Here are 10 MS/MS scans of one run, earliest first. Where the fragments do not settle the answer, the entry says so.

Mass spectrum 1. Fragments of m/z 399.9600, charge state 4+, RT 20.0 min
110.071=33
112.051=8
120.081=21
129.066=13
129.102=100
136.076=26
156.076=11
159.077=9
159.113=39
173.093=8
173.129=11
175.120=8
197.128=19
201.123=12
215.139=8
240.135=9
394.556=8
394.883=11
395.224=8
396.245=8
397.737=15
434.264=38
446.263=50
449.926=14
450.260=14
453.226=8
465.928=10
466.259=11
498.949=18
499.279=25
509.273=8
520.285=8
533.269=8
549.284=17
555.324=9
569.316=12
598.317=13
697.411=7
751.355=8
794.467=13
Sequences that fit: not identified

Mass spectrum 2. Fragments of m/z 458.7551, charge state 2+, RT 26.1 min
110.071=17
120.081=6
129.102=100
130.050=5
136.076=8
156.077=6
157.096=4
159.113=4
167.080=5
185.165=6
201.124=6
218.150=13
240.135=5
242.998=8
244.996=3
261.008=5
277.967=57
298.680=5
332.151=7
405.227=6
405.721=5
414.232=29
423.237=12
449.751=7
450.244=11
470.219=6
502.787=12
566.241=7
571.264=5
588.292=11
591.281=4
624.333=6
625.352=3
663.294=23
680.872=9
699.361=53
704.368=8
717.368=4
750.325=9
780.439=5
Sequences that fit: unidentified

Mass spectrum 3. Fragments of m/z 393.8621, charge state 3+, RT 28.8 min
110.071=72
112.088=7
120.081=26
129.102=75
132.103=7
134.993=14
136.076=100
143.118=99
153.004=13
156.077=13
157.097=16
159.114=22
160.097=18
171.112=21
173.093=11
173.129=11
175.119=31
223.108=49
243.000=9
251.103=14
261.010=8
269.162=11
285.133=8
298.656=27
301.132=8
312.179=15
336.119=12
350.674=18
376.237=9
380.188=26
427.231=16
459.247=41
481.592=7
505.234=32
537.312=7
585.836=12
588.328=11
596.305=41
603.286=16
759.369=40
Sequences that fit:
1) AVSYYHFHR 0.98
Bonds covered: 6 of 8
Residues whose order the peaks leave open: A1-V2, S3-Y4
Peak identities:
mz,ion
110.071,imm. H
112.088,imm. R-NH3
120.081,imm. F
136.076,imm. Y
143.118,a2
171.112,b2
175.119,y1
223.108,internal-SY-CO
251.103,internal-SY
285.133,internal-HF
298.656,y4++
301.132,internal-YH
312.179,y2
380.188,y5++
459.247,y3
505.234,y7++
596.305,y4
759.369,y5

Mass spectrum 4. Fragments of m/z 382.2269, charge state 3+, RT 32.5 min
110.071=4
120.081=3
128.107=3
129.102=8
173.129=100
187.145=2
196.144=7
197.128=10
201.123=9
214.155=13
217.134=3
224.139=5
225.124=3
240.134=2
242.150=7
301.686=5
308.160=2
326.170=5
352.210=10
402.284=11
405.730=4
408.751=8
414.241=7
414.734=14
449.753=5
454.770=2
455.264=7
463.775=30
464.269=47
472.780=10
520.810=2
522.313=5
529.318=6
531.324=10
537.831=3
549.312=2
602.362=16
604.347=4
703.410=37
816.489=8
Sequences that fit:
1) SLQLTAEKRV 0.98
Bonds covered: 7 of 9
Residues whose order the peaks leave open: K8-V10
Peak identities:
mz,ion
173.129,a2
201.123,b2
214.155,internal-LQ-CO
242.150,internal-LQ
301.686,y5++
352.210,y6++
402.284,y3
408.751,y7++
463.775,y8-H2O++
464.269,y8-NH3++
472.780,y8++
520.810,y9-NH3++
529.318,y9++
531.324,y4
602.362,y5
703.410,y6
816.489,y7

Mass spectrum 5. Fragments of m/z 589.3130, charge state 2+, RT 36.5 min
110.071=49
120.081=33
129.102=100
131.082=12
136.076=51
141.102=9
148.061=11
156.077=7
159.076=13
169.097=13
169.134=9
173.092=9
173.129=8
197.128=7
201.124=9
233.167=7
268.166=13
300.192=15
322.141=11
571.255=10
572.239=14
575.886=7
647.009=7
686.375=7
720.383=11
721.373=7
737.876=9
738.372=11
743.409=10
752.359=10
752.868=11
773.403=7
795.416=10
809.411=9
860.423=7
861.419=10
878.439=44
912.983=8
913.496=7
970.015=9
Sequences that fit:
1) SAYIKNSNPAL 0.80
Peak identities:
mz,ion
131.082,a2
136.076,imm. Y
159.076,b2
300.192,y3
322.141,b3
743.409,y7
860.423,b8-H2O
861.419,b8-NH3
878.439,b8

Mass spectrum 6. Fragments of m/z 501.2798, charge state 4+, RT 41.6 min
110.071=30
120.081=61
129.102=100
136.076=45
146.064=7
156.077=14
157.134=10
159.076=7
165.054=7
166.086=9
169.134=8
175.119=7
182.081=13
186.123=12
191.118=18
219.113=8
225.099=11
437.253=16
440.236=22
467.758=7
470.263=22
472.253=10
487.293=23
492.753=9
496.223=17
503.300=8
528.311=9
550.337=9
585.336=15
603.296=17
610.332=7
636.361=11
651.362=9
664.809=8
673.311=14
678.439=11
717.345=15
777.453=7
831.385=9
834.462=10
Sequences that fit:
1) RSEVIKNNLNPTWKRF 0.90
Bonds covered: 5 of 15
Residues whose order the peaks leave open: R1-V4, K6-N10, P11-T12, W13-R15
Peak identities:
mz,ion
120.081,imm. F
166.086,y1
472.253,b4
585.336,b5
636.361,y4
834.462,y6

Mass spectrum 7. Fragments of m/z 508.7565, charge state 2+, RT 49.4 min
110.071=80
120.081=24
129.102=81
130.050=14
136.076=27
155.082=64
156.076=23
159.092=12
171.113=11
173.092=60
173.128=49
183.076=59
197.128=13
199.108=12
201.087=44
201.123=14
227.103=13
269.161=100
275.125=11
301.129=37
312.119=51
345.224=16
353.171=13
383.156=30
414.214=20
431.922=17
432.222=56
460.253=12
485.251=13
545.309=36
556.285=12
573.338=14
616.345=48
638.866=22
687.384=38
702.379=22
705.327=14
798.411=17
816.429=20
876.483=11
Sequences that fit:
1) EAEAAIYHL 0.99
Bonds covered: 6 of 8
Residues whose order the peaks leave open: E1-A2, H8-L9
Peak identities:
mz,ion
110.071,imm. H
136.076,imm. Y
173.092,a2
183.076,b2-H2O
201.087,b2
269.161,y2
301.129,internal-YH
312.119,b3-H2O
383.156,b4-H2O
414.214,y3-H2O
432.222,y3
485.251,internal-AIYH
545.309,y4
616.345,y5
687.384,y6
798.411,y7-H2O
816.429,y7

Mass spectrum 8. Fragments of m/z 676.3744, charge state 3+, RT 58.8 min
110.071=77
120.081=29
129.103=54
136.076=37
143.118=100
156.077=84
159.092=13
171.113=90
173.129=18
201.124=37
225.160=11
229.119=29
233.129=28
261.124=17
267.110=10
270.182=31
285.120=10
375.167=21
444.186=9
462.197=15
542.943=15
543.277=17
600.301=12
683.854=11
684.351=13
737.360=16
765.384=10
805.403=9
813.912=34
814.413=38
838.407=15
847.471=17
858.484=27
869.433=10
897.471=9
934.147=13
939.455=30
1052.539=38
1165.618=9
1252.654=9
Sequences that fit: unassigned

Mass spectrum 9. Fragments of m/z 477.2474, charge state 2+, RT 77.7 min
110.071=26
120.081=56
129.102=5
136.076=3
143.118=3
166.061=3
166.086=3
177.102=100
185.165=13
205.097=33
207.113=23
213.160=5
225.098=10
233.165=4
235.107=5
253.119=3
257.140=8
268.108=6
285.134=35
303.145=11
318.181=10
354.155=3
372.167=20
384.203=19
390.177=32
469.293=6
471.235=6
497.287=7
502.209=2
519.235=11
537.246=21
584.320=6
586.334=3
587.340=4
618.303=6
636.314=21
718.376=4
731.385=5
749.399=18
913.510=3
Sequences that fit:
1) GFLVFHSF 0.98
Bonds covered: 6 of 7
Residues whose order the peaks leave open: G1-F2
Peak identities:
mz,ion
110.071,imm. H
120.081,imm. F
166.086,y1
177.102,a2
185.165,internal-LV-CO
205.097,b2
213.160,internal-LV
225.098,internal-HS
235.107,y2-H2O
253.119,y2
257.140,internal-FH-CO
285.134,internal-FH
318.181,b3
372.167,y3-H2O
384.203,internal-VFH
390.177,y3
471.235,internal-VFHS
497.287,internal-LVFH
519.235,y4-H2O
537.246,y4
618.303,y5-H2O
636.314,y5
731.385,y6-H2O
749.399,y6

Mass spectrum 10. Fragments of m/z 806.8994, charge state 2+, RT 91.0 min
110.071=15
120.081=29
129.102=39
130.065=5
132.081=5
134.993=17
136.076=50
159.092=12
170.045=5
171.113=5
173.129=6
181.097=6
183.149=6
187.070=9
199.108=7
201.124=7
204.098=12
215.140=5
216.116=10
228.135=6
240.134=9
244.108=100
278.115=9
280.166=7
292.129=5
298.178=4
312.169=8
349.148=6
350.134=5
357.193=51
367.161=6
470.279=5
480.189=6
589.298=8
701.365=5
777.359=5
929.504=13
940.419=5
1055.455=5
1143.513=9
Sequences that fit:
1) GWILPTVYQGMYNA 0.75
Peak identities:
mz,ion
136.076,imm. Y
159.092,imm. W
171.113,internal-PT-CO
173.129,internal-TV-CO
181.097,internal-PT-H2O
187.070,y2-NH3
199.108,internal-PT
201.124,internal-TV
204.098,y2
216.116,a2
244.108,b2
278.115,internal-YN
280.166,internal-PTV-H2O
292.129,internal-YQ
298.178,internal-PTV
349.148,y3-H2O
350.134,y3-NH3
357.193,b3
367.161,y3
470.279,b4
480.189,y4-H2O
589.298,internal-PTVYQ
1143.513,y10

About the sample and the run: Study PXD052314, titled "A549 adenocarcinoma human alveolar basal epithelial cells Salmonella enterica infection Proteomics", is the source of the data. The study covers Escherichia coli and Homo sapiens. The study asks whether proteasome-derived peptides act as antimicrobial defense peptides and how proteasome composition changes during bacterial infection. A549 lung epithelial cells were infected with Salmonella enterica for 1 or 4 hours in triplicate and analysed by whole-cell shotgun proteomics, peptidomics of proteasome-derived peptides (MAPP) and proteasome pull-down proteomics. The sample: strain: A549; material: cells. No digest: the peptides were measured without adding a protease. Mass spectrometer Orbitrap Exploris 480, fragmentation HCD.